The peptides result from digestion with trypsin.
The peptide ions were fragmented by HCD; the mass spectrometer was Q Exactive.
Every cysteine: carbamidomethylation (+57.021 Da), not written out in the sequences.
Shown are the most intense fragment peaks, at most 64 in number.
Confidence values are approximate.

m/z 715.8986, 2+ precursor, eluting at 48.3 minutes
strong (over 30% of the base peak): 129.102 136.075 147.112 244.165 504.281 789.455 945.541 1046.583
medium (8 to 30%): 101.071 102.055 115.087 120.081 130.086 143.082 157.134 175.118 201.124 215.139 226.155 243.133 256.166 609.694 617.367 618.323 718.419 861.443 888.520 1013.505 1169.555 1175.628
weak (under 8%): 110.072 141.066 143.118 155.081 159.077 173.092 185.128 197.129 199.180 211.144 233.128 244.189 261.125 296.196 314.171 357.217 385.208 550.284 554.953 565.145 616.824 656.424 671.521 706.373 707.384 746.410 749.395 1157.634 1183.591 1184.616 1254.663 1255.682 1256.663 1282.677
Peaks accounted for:
147.112 → y1
244.165 → y2
504.281 → y4
617.367 → y5
718.419 → y6
789.455 → y7
888.520 → y8
945.541 → y9
1046.583 → y10
1175.628 → y11
143.082 → b2
256.166 → b3
385.208 → b4
129.102 → y1-H2O
130.086 → y1-NH3
226.155 → y2-H2O
115.087 → a2
707.384 → precursor-NH3++
141.066 → int(TG-H2O)
155.081 → int(AT-H2O)
157.134 → int(AI-CO)
159.077 → int(TG)
173.092 → int(AT)
185.128 → int(AI)
197.129 → int(TL-H2O)
211.144 → int(LP)
215.139 → int(TL)
233.128 → int(PY-CO)
243.133 → int(IE)
261.125 → int(PY)
314.171 → int(AIE)
102.055 → imm. E
136.075 → imm. Y
Top hit: AAIETGVATLPYPK (0.99)
Precursor error: +0.7 ppm
Cleavages seen: 11 of 13
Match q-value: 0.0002
Residues the ladder does not order: P11-Y12